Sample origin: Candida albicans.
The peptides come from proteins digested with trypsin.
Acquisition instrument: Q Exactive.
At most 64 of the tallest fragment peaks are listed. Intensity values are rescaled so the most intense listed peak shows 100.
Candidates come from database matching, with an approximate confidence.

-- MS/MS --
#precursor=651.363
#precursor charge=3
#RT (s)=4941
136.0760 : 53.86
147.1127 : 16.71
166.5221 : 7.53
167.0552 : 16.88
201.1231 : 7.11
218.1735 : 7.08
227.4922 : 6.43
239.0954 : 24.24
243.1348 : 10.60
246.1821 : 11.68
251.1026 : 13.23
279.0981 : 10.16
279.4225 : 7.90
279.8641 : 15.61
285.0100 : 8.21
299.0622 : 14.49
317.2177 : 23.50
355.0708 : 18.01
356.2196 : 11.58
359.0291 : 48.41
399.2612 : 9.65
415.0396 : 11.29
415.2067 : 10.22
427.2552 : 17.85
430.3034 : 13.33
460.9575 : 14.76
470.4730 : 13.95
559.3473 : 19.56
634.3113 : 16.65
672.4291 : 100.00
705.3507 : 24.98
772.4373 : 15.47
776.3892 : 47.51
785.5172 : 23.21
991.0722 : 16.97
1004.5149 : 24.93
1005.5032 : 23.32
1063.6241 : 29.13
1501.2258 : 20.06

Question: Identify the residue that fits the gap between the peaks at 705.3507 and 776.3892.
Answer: The step is 71.0385; alanine (A) has residue mass 71.0371 and matches it.

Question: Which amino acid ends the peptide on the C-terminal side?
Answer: Lysine, i.e. K.

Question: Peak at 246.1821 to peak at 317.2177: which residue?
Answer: The gap amounts to 71.0356; the matching residue is alanine (A) at residue mass 71.0371.

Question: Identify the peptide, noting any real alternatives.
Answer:
#1 AKVYNEAIDYLLELAVK (confidence 0.99)

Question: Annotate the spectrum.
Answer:
672.43,y6
136.08,immonium Y
776.39,b7
1063.62,y9
705.35,b6
1004.51,b9
317.22,y3
785.52,y7
559.35,y5
427.26,LELA internal
147.11,y1
430.30,y4
251.10,DY-CO internal
246.18,y2
356.22,LLE internal
243.13,LE internal
279.10,DY internal

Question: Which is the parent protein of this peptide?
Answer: Methylthioribulose-1-phosphate dehydratase (MDE1, Q5AG73), residues 242 to 258.